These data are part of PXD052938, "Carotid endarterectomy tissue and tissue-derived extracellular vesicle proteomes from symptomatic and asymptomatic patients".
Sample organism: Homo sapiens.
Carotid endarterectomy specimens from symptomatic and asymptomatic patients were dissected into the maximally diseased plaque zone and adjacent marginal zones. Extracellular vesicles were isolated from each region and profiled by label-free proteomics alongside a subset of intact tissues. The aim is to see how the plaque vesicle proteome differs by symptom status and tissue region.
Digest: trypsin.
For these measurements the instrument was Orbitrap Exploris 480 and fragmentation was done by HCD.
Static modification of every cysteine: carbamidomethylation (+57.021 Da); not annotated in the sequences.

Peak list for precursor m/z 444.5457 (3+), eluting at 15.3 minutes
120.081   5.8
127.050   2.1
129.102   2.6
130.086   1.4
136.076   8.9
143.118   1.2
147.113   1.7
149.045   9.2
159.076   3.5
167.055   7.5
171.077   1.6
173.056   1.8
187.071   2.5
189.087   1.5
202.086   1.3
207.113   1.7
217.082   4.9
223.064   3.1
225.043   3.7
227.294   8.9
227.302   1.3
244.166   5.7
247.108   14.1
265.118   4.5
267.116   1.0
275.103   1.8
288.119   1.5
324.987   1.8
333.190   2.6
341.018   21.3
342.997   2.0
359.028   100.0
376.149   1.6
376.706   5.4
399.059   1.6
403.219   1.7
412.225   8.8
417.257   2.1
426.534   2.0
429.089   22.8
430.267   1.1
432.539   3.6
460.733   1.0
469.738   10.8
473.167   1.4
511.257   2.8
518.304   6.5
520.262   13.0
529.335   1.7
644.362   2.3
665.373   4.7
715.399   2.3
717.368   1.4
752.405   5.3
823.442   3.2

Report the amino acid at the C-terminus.
The residue is lysine (K).

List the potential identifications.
{"EYTDASFTNRK": "99%"}

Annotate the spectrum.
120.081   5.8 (imm F)
127.050   2.1 (?)
129.102   2.6 (y1-18)
130.086   1.4 (y1-17)
136.076   8.9 (imm Y)
143.118   1.2 (?)
147.113   1.7 (y1)
149.045   9.2 (?)
159.076   3.5 (?)
167.055   7.5 (?)
171.077   1.6 (?)
173.056   1.8 (?)
187.071   2.5 (?)
189.087   1.5 (?)
202.086   1.3 (?)
207.113   1.7 (?)
217.082   4.9 (?)
223.064   3.1 (?)
225.043   3.7 (?)
227.294   8.9 (?)
227.302   1.3 (?)
244.166   5.7 (?)
247.108   14.1 (?)
265.118   4.5 (a2)
267.116   1.0 (?)
275.103   1.8 (b2-18)
288.119   1.5 (TDA internal)
324.987   1.8 (?)
333.190   2.6 (y5^2+)
341.018   21.3 (?)
342.997   2.0 (?)
359.028   100.0 (?)
376.149   1.6 (b3-18)
376.706   5.4 (y6^2+)
399.059   1.6 (?)
403.219   1.7 (y7-18^2+)
412.225   8.8 (y7^2+)
417.257   2.1 (y3)
426.534   2.0 (?)
429.089   22.8 (?)
430.267   1.1 (?)
432.539   3.6 (?)
460.733   1.0 (y8-18^2+)
469.738   10.8 (y8^2+)
473.167   1.4 (?)
511.257   2.8 (y9-18^2+)
518.304   6.5 (y4)
520.262   13.0 (y9^2+)
529.335   1.7 (?)
644.362   2.3 (?)
665.373   4.7 (y5)
715.399   2.3 (?)
717.368   1.4 (?)
752.405   5.3 (y6)
823.442   3.2 (y7)
Further peaks fit a co-eluting peptide: GDADVSVPK, 2+, precursor 444.23. Ions: b2 173.056, y2 244.166, y4 430.267, y5 529.335, y6 644.362, y7 715.399